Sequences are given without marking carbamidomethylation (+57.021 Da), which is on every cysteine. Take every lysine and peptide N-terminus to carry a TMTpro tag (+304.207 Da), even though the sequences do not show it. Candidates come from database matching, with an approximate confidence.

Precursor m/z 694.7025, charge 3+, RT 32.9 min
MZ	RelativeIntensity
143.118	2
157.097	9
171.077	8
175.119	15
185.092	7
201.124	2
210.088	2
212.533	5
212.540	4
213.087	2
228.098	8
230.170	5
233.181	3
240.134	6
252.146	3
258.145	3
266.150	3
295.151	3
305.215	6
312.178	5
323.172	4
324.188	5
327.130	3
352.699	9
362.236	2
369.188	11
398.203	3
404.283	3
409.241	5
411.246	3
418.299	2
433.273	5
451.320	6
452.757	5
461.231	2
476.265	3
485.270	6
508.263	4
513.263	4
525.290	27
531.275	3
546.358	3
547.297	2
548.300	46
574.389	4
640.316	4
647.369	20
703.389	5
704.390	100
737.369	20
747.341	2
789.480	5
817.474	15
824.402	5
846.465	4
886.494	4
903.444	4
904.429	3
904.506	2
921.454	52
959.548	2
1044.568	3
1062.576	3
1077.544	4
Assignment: GADVGLSTGVPSPDNVHR, 0.99
Modified residues: only the fixed ones; Chemical formula: C82[13C]7H145N25[15N]2O30; Calculated monoisotopic mass: 2081.0826 Da; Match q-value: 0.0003; Protein match: Similar to UV radiation resistance associated, isoform CRA_d (Uvrag, A6I6F4); Species: Rattus norvegicus; Order not shown by the fragments: none
Peak annotations: 175.12 [y1], 312.18 [y2], 411.25 [y3], 525.29 [y4], 640.32 [y5], 737.37 [y6], 369.19 [y6²⁺], 824.40 [y7], 921.45 [y8], 461.23 [y8²⁺], 1077.54 [y10], 362.24 [b1], 433.27 [b2], 548.30 [b3], 647.37 [b4], 704.39 [b5], 817.47 [b6], 904.51 [b7], 1062.58 [b9], 295.15 [y2-NH3], 508.26 [y4-NH3], 903.44 [y8-H2O], 904.43 [y8-NH3], 886.49 [b7-H2O], 1044.57 [b9-H2O], 789.48 [a6], 157.10 [int. VG], 185.09 [int. PS], 201.12 [int. LS], 213.09 [int. PD], 240.13 [int. GLS-H2O], 258.15 [int. GLS], 327.13 [int. PDN], 305.22 [cleaved tag]

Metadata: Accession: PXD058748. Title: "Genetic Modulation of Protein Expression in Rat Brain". The sample under study is from Rattus norvegicus. The digest was prepared with trypsin. Precursors were fragmented using HCD; instrument: Orbitrap Fusion.